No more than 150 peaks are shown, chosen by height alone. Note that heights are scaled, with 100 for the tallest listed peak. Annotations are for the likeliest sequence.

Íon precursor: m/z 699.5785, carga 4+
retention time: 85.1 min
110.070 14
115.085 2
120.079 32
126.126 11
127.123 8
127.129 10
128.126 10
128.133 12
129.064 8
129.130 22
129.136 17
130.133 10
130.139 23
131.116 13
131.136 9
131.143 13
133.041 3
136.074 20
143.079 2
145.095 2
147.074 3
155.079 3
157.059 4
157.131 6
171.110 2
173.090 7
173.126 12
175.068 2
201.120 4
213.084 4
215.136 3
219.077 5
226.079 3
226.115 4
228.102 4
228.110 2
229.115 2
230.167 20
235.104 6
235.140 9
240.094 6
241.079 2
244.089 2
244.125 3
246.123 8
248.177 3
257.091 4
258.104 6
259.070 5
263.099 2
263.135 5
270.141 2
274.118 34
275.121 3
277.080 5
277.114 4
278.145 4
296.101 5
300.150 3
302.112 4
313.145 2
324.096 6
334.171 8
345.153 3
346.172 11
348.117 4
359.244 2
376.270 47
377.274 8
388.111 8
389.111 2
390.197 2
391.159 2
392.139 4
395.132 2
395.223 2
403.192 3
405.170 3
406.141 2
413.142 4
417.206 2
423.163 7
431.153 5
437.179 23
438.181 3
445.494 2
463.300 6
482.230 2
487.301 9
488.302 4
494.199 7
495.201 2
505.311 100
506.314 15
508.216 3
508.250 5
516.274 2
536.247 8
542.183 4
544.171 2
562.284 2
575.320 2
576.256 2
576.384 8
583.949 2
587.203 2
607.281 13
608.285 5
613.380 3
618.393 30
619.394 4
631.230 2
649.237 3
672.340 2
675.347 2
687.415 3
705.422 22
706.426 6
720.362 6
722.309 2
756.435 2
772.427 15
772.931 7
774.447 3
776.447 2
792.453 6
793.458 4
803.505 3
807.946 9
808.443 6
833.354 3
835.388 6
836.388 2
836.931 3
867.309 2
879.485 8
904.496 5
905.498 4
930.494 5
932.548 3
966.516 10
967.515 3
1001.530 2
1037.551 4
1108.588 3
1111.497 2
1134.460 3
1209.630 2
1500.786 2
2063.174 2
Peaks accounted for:
y2	505.311
y1	376.270
b2	274.118
immonium F	120.079
y3	618.393
b3	437.179
reporter	130.139
y4	705.422
reporter	129.130
cleaved tag	230.167
immonium Y	136.074
reporter	129.136
y2 isotope	506.314
b5	607.281
reporter	131.143
reporter	128.133
int SL-CO	173.126
reporter	126.126
reporter	127.129
reporter	130.133
reporter	128.126
y7	966.516
y2-H2O	487.301
reporter	131.136
int YV-CO	235.140
a2	246.123
reporter	127.123
b4	536.247
y1 isotope	377.274
int YVA	334.171
y6	879.485
int C(+57.02)YVA	494.199
int AT	173.090
int C(+57.02)YV	423.163
y5	792.453
b7	835.388
int EQ	258.104
b6	720.362
int DF-CO	235.104
int C(+57.02)Y	324.096
int EQ-H2O	240.094
y4 isotope	706.426
int EM(+15.99)-H2O	259.070
int M(+15.99)A	219.077
b5 isotope	608.285
int YV	263.135
int C(+57.02)Y-CO	296.101
a4	508.250
int EM(+15.99)	277.080
y3 isotope	619.394
int ATA-H2O	226.115
y5 isotope	793.458
y2-H2O isotope	488.302
y8	1037.551
int SS-H2O	157.059
int SL	201.120
int DFE	392.139
int FE	277.114
int EM(+15.99)A	348.117
b3 isotope	438.181
y7 isotope	967.515
immonium C(cam)	133.041
y4-H2O	687.415
b2 isotope	275.121
int FEQ	405.170
int ALD	300.150
int AT-H2O	155.079
int SS-CO	147.074
y9	1108.588
int ATA	244.125
y5-H2O	774.447
int SS	175.068
b7 isotope	836.388
int C(+57.02)YVA isotope	495.201
int LD	229.115
b9	1111.497
int DF	263.099
int AT-CO	145.095
int AA	143.079
int VA	171.110
y1-NH3	359.244
y10	1209.630
int M(+15.99)ATA	391.159
int AA-CO	115.085
Matches: {"LC(+57.02)YVALDFEQEM(+15.99)ATAASSSSLEK(+229.16)": "firm"}
Modified residues: carbamidomethylation on C2, oxidation on M12 and a TMT 6/10/11-plex tag on K23; Calculated mass: 2794.3244 Da; Bond coverage: 17 of 22; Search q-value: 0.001; Residues the ladder does not order: L1-C2, F8-E9, Q10-A13

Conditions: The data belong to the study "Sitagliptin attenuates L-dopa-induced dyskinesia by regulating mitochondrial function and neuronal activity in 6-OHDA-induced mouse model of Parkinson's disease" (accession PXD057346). Sample from Mus musculus. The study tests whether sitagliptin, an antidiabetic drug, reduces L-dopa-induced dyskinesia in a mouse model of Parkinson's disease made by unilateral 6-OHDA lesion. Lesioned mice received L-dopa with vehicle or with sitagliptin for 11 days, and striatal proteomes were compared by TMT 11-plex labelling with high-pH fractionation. Recorded for this sample: run type: fraction series; material: striatum; mixed conditions: vehicle + L-dopa and sitagliptin + L-dopa; fraction: fraction 11. Digestion was done with trypsin. Which instrument and fragmentation? Orbitrap Exploris 240 and HCD.